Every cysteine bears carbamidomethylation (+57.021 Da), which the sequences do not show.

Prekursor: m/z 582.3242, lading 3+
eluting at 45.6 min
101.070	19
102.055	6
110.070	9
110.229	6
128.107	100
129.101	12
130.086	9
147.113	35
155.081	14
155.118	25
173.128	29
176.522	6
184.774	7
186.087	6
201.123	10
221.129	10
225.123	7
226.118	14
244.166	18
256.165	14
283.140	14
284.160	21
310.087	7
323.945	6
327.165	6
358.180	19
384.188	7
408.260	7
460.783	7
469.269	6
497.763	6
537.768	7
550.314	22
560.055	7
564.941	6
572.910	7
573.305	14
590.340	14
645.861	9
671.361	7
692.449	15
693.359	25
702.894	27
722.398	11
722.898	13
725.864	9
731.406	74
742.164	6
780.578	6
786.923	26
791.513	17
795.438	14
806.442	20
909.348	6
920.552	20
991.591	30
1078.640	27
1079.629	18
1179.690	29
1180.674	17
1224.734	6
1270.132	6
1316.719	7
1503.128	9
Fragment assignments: 101.07 is imm Q | 102.06 is imm E | 128.11 is a1 | 129.10 is y1-H2O | 130.09 is y1-NH3 | 147.11 is y1 | 155.08 is internal GP | 186.09 is internal QG | 226.12 is internal PQ | 256.17 is a2 | 283.14 is internal QGP | 284.16 is b2 | 327.17 is internal PQT | 384.19 is internal GPQT | 460.78 is y7^2 | 590.34 is y10^2 | 645.86 is y11-NH3^2 | 692.45 is y5 | 702.89 is y12^2 | 722.40 is y13-H2O^2 | 722.90 is y13-NH3^2 | 731.41 is y13^2 | 786.92 is y14-NH3^2 | 791.51 is y6 | 795.44 is y14^2 | 920.55 is y7 | 991.59 is y8 | 1078.64 is y9
Interpretation: (+42.01)-LQGPQTSAEVYRILK, probability 99%
Modified residues: acetylation on the N-terminus
Chemical formula: C78H129N21O24
Precursor mass error: -0.7 ppm
Explained intensity: 58%
Order not fixed by the main ion series: P4-Q5, Y11-L14

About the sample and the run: Sample organism: Homo sapiens. The protease here was trypsin. Precursors were fragmented using HCD.